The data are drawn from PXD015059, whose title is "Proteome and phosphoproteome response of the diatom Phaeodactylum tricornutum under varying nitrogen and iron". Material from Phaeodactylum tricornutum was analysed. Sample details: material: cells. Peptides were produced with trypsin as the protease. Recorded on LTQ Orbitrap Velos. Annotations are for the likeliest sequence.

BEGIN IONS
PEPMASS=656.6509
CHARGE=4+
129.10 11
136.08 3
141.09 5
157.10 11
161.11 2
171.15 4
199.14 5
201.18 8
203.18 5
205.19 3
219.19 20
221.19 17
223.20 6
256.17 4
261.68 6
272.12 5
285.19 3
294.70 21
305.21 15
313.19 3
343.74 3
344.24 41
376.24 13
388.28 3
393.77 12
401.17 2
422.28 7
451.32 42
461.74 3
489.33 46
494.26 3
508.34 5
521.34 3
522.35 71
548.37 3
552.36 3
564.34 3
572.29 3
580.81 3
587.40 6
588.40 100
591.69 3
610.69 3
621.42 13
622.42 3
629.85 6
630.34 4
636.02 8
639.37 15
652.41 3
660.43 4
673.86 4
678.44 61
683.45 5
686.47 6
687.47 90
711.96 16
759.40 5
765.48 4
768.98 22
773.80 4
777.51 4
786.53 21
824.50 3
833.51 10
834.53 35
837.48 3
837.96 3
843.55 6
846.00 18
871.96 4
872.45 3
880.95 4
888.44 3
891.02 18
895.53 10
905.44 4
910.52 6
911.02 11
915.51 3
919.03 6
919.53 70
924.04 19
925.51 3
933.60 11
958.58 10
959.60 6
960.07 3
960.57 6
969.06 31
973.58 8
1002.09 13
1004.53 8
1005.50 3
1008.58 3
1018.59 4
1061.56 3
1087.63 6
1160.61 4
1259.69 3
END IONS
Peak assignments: 451.32 y1; 522.35 y2; 261.68 y2^2; 621.42 y3; 678.44 y4; 777.51 y5; 834.53 y6; 933.60 y7; 683.45 y8^2; 711.96 y9^2; 768.98 y10^2; 833.51 y11^2; 891.02 y12^2; 919.53 y13^2; 969.06 y14^2; 1018.59 y15^2; 376.24 b1; 489.33 b2; 588.40 b3; 687.47 b4; 786.53 b5; 843.55 b6; 958.58 b7; 1087.63 b8; 846.00 b11^2; 895.53 b12^2; 924.04 b13^2; 973.58 b14^2; 1002.09 b15^2; 660.43 y4-H2O; 824.50 y11-H2O^2; 910.52 y13-H2O^2; 911.02 y13-NH3^2; 960.07 y14-H2O^2; 837.48 b11-NH3^2; 129.10 internal VG-CO; 157.10 internal VG; 171.15 internal VV-CO; 199.14 internal VV; 256.17 internal VVG; 313.19 internal VGVG; 401.17 internal VGDE; 305.21 tag ion; 960.57 y14-H2O^2 13C
Putative peptide: (+304.21)-AIVVVGDENGK(+304.21)VGVGVAK(+304.21)
How sure: 99%
Close rivals: n/a
Mods: an iTRAQ 8-plex tag on the N-terminus, an iTRAQ 8-plex tag on K11 and an iTRAQ 8-plex tag on K18
Molecular formula: C96[13C]21H203N30[15N]3O33
Intensity explained: 72%
Backbone bonds with an ion: 17 of 17
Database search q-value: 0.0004
Protein: Small ribosomal subunit protein uS5c (rps5, A0T0J5)
Protein positions: 50-67
Taxon: Phaeodactylum tricornutum
Observed mass: 2622.574 Da
Stretches of unproven order: none